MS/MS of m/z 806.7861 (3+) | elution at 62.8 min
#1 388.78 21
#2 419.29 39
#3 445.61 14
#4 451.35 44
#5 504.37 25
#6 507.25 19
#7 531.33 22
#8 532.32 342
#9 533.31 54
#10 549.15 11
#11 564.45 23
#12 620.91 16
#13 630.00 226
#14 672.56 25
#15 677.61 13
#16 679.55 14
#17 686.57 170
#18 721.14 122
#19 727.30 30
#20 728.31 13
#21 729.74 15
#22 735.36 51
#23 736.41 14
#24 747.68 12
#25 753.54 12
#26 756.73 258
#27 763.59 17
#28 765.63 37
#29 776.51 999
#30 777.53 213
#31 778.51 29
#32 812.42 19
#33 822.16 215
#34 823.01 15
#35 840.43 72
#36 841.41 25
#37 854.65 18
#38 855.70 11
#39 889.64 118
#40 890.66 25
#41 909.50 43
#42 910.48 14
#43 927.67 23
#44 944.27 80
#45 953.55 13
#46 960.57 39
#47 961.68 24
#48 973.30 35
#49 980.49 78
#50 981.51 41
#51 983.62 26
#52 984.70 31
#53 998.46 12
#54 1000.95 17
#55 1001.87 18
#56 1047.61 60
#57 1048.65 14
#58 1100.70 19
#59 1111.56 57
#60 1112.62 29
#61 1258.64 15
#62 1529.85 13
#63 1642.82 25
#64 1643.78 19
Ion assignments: {"388.78": "y4^2", "419.29": "b1", "451.35": "y1", "504.37": "a2", "532.32": "b2", "533.31": "b2 M+1", "564.45": "y2", "630.00": "b8^2", "686.57": "b9^2", "721.14": "b10-H2O^2", "756.73": "b11-H2O^2", "765.63": "b11^2", "776.51": "y4", "777.53": "y4 M+1", "822.16": "b12^2", "889.64": "y5", "890.66": "y5 M+1", "944.27": "y14^2", "960.57": "y6", "961.68": "y6 M+1", "983.62": "b6", "984.70": "b15^2", "1047.61": "y7", "1048.65": "y7 M+1", "1111.56": "b7", "1112.62": "b7 M+1", "1258.64": "b8", "1529.85": "b11", "1642.82": "b12", "1643.78": "b12 M+1"}
Putative peptide: [iTRAQ8plex]-NLPPQEQM[Oxidation]ISALPDIK[iTRAQ8plex], 99%
Modified residues: an iTRAQ 8-plex tag on the N-terminus, oxidation on M8 and an iTRAQ 8-plex tag on K16; Formula: C93[13C]14H180N26[15N]2O32S; Theoretical neutral mass: 2417.3450 Da; Intensity explained: 81%; Protein match: Protein phosphatase 1G (Ppm1g, F1LNI5); Order not shown by the fragments: P3-E6, P13-D14

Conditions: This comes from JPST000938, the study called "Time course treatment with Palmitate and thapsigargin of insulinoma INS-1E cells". Sample origin: Rattus rattus. Proteins were digested with trypsin. Instrument: LTQ Orbitrap Velos (fragmentation by CID). Fragment masses are of low resolution, good to about 0.5 m/z.